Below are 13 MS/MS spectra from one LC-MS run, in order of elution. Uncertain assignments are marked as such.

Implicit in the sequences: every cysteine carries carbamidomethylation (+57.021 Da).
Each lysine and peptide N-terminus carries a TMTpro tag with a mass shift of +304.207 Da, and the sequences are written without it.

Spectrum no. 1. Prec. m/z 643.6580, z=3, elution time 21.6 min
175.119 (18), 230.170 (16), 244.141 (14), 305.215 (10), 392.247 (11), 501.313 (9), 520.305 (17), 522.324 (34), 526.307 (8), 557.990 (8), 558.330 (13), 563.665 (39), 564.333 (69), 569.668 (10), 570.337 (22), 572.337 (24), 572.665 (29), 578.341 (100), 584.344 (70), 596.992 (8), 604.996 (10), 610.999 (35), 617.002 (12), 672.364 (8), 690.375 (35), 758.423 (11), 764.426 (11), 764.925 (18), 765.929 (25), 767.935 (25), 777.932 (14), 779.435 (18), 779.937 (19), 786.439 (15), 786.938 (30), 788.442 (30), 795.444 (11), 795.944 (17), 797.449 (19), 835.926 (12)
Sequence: SQTS[+79.9663]PKGGRS[+79.9663]R [probable]; SQT[+79.9663]SPKGGRS[+79.9663]R [unlikely]
Localization is not certain.
Assignments (first sequence): [(175.119, "y1"), (244.141, "y2-H3PO4"), (305.215, "whole tag"), (392.247, "b1"), (520.305, "b2"), (522.324, "y7-H3PO4^2"), (610.999, "p-H3PO4^3"), (690.375, "b4-H3PO4")]

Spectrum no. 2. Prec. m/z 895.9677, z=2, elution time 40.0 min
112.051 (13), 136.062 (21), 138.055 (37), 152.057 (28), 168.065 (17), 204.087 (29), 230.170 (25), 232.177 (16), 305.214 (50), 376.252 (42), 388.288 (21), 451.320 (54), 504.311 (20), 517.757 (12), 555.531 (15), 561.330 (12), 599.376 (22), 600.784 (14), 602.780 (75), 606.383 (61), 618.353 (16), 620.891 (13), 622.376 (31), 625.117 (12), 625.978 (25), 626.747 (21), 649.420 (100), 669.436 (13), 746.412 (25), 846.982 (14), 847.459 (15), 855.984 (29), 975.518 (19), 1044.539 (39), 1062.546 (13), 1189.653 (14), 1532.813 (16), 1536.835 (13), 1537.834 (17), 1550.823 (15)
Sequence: AQGGQTQS[+79.9663]PTK [confident]
Assignments: [(305.214, "whole tag"), (376.252, "b1"), (451.320, "y1"), (504.311, "b2"), (561.330, "b3"), (618.353, "b4"), (649.420, "y3"), (746.412, "b5"), (846.982, "p-H3PO4^2"), (847.459, "b6"), (975.518, "b7"), (1044.539, "b8-H3PO4"), (1189.653, "y9-H3PO4")]

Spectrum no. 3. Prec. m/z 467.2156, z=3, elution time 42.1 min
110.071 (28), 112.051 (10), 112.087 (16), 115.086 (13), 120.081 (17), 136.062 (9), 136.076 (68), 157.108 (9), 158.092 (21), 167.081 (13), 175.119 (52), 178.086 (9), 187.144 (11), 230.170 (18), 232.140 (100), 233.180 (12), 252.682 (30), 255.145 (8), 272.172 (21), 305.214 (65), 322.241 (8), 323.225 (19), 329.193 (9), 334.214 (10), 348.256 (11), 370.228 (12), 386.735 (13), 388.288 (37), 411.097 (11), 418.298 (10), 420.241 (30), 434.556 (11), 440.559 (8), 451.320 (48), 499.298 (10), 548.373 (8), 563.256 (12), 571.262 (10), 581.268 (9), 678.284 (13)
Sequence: YRDS[+79.9663]FDGR [possible]; Y[+79.9663]RDSFDGR [unlikely]
Localization is not certain.
Assignments (first sequence): [(112.087, "immonium R-NH3"), (120.081, "immonium F"), (136.076, "immonium Y"), (157.108, "y1-H2O"), (158.092, "y1-NH3"), (175.119, "y1"), (232.140, "y2"), (305.214, "whole tag"), (434.556, "p-H3PO4^3"), (563.256, "y5-H3PO4"), (678.284, "y6-H3PO4")]

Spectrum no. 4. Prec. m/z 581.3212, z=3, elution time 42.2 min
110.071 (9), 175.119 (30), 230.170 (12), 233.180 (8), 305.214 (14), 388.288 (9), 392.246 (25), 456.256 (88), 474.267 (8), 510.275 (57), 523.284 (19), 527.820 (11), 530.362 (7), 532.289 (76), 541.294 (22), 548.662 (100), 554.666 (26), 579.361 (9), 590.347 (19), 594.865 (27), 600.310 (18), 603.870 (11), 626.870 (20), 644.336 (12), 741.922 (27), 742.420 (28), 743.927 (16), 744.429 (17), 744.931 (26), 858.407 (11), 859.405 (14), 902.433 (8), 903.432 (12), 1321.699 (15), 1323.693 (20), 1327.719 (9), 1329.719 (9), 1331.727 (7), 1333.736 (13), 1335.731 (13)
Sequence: SPTPKS[+79.9663]PPSR [probable]
Assignments: [(175.119, "y1"), (305.214, "whole tag"), (392.246, "b1"), (456.256, "y4"), (527.820, "y7-H3PO4^2"), (548.662, "p-H3PO4^3"), (590.347, "b3"), (594.865, "b6-H3PO4^2"), (626.870, "y9-H3PO4^2")]

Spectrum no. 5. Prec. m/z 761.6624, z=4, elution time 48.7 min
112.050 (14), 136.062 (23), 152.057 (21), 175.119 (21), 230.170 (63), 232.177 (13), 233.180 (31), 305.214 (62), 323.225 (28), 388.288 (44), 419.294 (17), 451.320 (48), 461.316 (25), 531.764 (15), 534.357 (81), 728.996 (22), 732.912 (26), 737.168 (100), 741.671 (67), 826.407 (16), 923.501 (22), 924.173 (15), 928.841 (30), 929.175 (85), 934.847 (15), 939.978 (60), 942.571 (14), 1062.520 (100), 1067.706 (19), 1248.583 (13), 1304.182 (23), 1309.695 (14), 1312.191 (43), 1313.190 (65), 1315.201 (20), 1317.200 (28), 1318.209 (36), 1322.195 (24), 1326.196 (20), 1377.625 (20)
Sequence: RPMEEDGEEKS[+79.9663]PSKK [probable]
Assignments: [(305.214, "whole tag"), (451.320, "y1"), (461.316, "b1"), (531.764, "b6^2"), (534.357, "y4^2"), (737.168, "p-H3PO4^4"), (826.407, "internal EKS[+79.9663]P"), (939.978, "b11-H3PO4^2"), (942.571, "y9-H3PO4^2"), (1062.520, "b6"), (1067.706, "y4"), (1248.583, "b8"), (1377.625, "b9")]

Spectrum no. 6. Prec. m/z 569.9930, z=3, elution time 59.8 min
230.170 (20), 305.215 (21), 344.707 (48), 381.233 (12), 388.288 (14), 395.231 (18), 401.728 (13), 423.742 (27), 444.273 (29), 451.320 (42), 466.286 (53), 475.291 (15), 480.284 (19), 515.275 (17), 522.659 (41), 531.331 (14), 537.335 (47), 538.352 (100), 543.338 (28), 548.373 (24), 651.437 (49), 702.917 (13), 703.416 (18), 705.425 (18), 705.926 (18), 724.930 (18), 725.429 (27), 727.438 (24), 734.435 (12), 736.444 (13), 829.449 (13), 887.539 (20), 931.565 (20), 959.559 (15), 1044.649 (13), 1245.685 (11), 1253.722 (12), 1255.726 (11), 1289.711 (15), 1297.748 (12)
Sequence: RGTS[+79.9663]TGIISK [probable]; RGT[+79.9663]STGIISK [unlikely]
Localization is not certain.
Assignments (first sequence): [(305.215, "whole tag"), (344.707, "b4-H3PO4^2"), (395.231, "b5-H3PO4^2"), (423.742, "b6-H3PO4^2"), (451.320, "y1"), (480.284, "b7-H3PO4^2"), (537.335, "p-H3PO4^3"), (538.352, "y2"), (651.437, "y3"), (959.559, "b7-H3PO4")]

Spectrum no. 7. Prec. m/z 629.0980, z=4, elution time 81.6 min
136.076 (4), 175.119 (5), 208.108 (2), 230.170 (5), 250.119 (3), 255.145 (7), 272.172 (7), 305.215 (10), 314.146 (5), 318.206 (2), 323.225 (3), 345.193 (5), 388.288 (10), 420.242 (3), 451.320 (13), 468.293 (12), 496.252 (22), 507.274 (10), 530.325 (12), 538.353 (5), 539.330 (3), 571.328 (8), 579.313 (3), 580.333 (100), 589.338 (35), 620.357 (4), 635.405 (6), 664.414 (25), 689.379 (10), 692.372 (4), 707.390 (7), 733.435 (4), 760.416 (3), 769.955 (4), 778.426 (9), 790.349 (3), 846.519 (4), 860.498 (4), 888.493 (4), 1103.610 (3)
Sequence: DSISAVSSEKVS[+79.9663]PSK [likely]; DSISAVSS[+79.9663]EKVSPSK [unlikely]; DSISAVS[+79.9663]SEKVSPSK [unlikely]
Localization is not certain.
Assignments (first sequence): [(305.215, "whole tag"), (318.206, "y3^2"), (420.242, "b1"), (451.320, "y1"), (507.274, "b2"), (538.353, "y2"), (620.357, "b3"), (635.405, "y3"), (689.379, "b4-H2O"), (707.390, "b4"), (760.416, "b5-H2O"), (769.955, "y9-H3PO4^2"), (778.426, "b5")]

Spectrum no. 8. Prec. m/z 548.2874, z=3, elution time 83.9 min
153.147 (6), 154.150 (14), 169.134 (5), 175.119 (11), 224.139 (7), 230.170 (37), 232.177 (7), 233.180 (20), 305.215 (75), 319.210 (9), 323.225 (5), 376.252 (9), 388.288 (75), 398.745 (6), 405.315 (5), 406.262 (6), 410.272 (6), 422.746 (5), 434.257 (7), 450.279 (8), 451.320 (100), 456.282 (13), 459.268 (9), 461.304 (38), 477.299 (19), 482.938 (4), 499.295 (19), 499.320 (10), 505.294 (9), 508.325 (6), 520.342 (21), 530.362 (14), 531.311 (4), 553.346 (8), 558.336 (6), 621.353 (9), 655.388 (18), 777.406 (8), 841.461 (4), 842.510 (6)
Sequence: ATSGS[+79.9663]SLPVGINR [possible]; ATSGSS[+79.9663]LPVGINR [unlikely]; ATS[+79.9663]GSSLPVGINR [unlikely]
Localization is not certain.
Assignments (first sequence): [(175.119, "y1"), (305.215, "whole tag"), (376.252, "b1"), (459.268, "y4"), (477.299, "b2"), (558.336, "y5"), (621.353, "b4"), (655.388, "y6"), (777.406, "b6-H3PO4")]

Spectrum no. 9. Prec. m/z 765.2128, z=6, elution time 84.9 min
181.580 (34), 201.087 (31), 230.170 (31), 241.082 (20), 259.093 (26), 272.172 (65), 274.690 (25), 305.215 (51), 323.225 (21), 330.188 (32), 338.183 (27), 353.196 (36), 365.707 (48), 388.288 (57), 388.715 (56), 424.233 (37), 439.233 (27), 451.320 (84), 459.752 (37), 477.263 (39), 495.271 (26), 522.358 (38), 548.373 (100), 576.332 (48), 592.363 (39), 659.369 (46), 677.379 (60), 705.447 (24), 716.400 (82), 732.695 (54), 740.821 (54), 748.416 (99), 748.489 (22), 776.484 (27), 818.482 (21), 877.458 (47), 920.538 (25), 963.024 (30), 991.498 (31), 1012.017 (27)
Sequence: VSTLAGPS[+79.9663]SDDENEEESKPEKEDEPQEDAK [unlikely]; VSTLAGPSS[+79.9663]DDENEEESKPEKEDEPQEDAK [unlikely]; VSTLAGPSSDDENEEES[+79.9663]KPEKEDEPQEDAK [unlikely]
Localization is not certain.
Assignments (first sequence): [(305.215, "whole tag"), (439.233, "y5-NH3^2"), (451.320, "y1"), (522.358, "y2"), (592.363, "b3"), (659.369, "internal KED-H2O"), (677.379, "internal KED"), (705.447, "b4"), (748.416, "y4-H2O"), (748.489, "a5"), (776.484, "b5"), (877.458, "y5-NH3")]

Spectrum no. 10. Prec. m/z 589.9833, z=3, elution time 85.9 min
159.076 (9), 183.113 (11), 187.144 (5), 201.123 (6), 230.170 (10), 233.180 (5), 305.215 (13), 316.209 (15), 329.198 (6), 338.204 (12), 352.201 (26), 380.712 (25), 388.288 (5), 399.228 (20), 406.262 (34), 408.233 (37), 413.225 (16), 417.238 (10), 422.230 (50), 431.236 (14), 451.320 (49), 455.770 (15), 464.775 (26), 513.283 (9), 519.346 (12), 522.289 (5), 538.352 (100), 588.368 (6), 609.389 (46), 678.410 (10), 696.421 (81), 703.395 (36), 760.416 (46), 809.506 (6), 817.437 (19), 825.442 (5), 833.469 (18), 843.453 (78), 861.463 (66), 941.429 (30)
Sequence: TIS[+79.9663]DGTISASK [confident]
Assignments: [(159.076, "internal GT"), (183.113, "internal IS-H2O"), (201.123, "internal IS"), (305.215, "whole tag"), (406.262, "b1"), (451.320, "y1"), (519.346, "b2"), (538.352, "y2"), (588.368, "b3-H3PO4"), (609.389, "y3"), (678.410, "y4-H2O"), (696.421, "y4"), (703.395, "b4-H3PO4"), (760.416, "b5-H3PO4"), (809.506, "y5"), (861.463, "b6-H3PO4"), (941.429, "b6-H2O")]

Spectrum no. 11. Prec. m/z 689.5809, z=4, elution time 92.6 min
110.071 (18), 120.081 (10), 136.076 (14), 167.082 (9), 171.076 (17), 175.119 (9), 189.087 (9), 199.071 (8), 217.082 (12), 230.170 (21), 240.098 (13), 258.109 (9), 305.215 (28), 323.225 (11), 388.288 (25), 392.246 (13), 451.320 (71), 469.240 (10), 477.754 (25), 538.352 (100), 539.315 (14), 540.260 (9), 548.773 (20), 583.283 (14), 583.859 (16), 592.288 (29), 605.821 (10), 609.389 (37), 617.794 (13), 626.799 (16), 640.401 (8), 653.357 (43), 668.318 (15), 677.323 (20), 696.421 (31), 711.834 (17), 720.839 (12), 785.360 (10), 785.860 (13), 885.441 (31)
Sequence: SFNYS[+79.9663]PNSSTSEVSSTSASK [probable]
Assignments: [(120.081, "immonium F"), (136.076, "immonium Y"), (171.076, "internal ST-H2O"), (189.087, "internal ST"), (199.071, "internal SE-H2O"), (217.082, "internal SE"), (305.215, "whole tag"), (392.246, "b1"), (451.320, "y1"), (477.754, "y7-NH3^2"), (538.352, "y2"), (539.315, "b2"), (609.389, "y3"), (653.357, "b3"), (696.421, "y4"), (885.441, "b5-H3PO4")]

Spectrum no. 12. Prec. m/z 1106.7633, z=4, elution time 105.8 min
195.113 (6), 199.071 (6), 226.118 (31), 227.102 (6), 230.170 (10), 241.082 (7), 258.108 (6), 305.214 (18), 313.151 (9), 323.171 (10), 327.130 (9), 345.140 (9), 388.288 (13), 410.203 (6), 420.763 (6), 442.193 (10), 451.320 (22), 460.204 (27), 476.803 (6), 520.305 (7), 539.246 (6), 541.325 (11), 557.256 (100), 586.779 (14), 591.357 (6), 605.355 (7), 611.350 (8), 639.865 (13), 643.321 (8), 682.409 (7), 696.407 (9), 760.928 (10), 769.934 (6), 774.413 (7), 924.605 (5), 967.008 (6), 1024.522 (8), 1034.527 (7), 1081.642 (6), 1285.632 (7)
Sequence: RQLHLEGAS[+79.9663]LELS[+79.9663]DDDTESKTSDVNETQPPQSE [unlikely]; RQLHLEGAS[+79.9663]LELSDDDTESKTS[+79.9663]DVNETQPPQSE [unlikely]; RQLHLEGAS[+79.9663]LELSDDDTES[+79.9663]KTSDVNETQPPQSE [unlikely]; RQLHLEGAS[+79.9663]LELSDDDT[+79.9663]ESKTSDVNETQPPQSE [unlikely]
Localization is not certain.
Assignments (first sequence): [(195.113, "internal PP"), (226.118, "internal QP"), (258.108, "internal EGA"), (305.214, "whole tag"), (313.151, "internal PQS"), (323.171, "internal QPP"), (345.140, "y3-H2O"), (410.203, "internal PPQS"), (442.193, "y4-H2O"), (460.204, "y4"), (476.803, "b5^2"), (539.246, "y5-H2O"), (541.325, "b6^2"), (557.256, "y5"), (605.355, "b8^2"), (639.865, "b9-H3PO4^2"), (696.407, "b10-H3PO4^2"), (760.928, "b11-H3PO4^2"), (1081.642, "b6")]

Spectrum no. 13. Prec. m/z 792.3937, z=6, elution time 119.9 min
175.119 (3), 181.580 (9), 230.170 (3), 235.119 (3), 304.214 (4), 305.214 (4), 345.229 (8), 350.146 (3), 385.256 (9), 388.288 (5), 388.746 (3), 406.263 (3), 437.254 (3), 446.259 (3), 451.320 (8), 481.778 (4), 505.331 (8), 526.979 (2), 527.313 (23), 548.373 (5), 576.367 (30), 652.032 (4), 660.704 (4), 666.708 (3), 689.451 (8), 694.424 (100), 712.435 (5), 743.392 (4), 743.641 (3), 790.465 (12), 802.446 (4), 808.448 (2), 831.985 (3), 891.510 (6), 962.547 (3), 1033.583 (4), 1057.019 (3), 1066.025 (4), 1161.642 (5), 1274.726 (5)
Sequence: TVAISDAAQLPHDYCTT[+79.9663]PGGTLFSTT[+79.9663]PGGTRIIYDRK [possible]; TVAISDAAQLPHDYCT[+79.9663]TPGGTLFSTT[+79.9663]PGGTRIIYDRK [unlikely]; TVAISDAAQLPHDYCTTPGGTLFS[+79.9663]TT[+79.9663]PGGTRIIYDRK [unlikely]
Localization is not certain.
Assignments (first sequence): [(235.119, "internal PH"), (304.214, "y2^2"), (305.214, "whole tag"), (350.146, "internal PHD"), (406.263, "b1"), (451.320, "y1"), (505.331, "b2"), (527.313, "y11^3"), (548.373, "a3"), (576.367, "b3"), (689.451, "b4"), (790.465, "y11^2"), (831.985, "y12-H3PO4^2"), (891.510, "b6"), (962.547, "b7"), (1033.583, "b8"), (1066.025, "b17-H3PO4^2"), (1161.642, "b9"), (1274.726, "b10")]

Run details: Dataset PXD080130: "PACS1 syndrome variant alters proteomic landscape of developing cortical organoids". Sample: Homo sapiens. Sample details: material: cortical organoids. Protease: trypsin. The mass spectrometer used was Orbitrap Fusion Lumos, with HCD as the fragmentation method.